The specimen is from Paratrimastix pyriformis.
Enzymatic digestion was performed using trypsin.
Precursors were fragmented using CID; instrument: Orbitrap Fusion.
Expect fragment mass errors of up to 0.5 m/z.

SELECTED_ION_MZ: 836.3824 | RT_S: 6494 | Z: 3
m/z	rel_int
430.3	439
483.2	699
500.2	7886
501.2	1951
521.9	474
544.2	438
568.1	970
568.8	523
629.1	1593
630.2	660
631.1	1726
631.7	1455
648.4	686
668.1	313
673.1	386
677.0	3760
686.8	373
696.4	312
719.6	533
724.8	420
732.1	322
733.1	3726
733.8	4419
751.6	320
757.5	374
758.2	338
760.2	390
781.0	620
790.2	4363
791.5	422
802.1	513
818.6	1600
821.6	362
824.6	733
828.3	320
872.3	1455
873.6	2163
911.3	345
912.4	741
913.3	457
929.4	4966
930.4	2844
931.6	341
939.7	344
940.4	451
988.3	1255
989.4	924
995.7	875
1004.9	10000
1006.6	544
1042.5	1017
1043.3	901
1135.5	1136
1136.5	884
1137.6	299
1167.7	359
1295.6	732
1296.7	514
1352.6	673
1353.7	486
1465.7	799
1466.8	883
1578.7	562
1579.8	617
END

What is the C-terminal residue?
Arginine [R].

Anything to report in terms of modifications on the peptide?
Yes, the peptide bears a TMT 6/10/11-plex tag on the N-terminus and carbamidomethylation on C10.

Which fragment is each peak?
[(500.2, "y4"), (629.1, "y5"), (757.5, "y6"), (872.3, "y7"), (929.4, "y8"), (1042.5, "y9"), (521.9, "y9²⁺"), (686.8, "y12²⁺"), (760.2, "y13²⁺"), (544.2, "b4"), (988.3, "b8"), (1135.5, "b9"), (568.1, "b9²⁺"), (1295.6, "b10"), (648.4, "b10²⁺"), (1352.6, "b11"), (677.0, "b11²⁺"), (1465.7, "b12"), (733.1, "b12²⁺"), (1578.7, "b13"), (790.2, "b13²⁺"), (818.6, "b14²⁺"), (1004.9, "b17²⁺"), (483.2, "y4-NH3"), (911.3, "y8-H2O"), (912.4, "y8-NH3"), (781.0, "b13-H2O²⁺"), (995.7, "b17-H2O²⁺"), (501.2, "y4 M+1"), (630.2, "y5 M+1"), (913.3, "y8-NH3 M+1"), (930.4, "y8 M+1"), (989.4, "b8 M+1"), (1136.5, "b9 M+1"), (1296.7, "b10 M+1"), (1353.7, "b11 M+1"), (1466.8, "b12 M+1"), (1579.8, "b13 M+1")]

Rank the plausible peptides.
[TMT6plex]-AAGDEEADFC[Carbamidomethyl]GLLGDQEPNNR (99%)

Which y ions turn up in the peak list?
y4, y5, y6, y7, y8, y9, y12 and y13.

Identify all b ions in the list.
b4, b8, b9, b10, b11, b12, b13, b14 and b17.

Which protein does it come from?
Ca2+:Cation Antiporter (PAPYR_8072, A0ABQ8UBL4), residues 75 to 95.

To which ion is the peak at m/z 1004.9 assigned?
m/z 1004.9, ion b17²⁺, the first 17 residues (AAGDEEADFCGLLGDQE), charge 2+.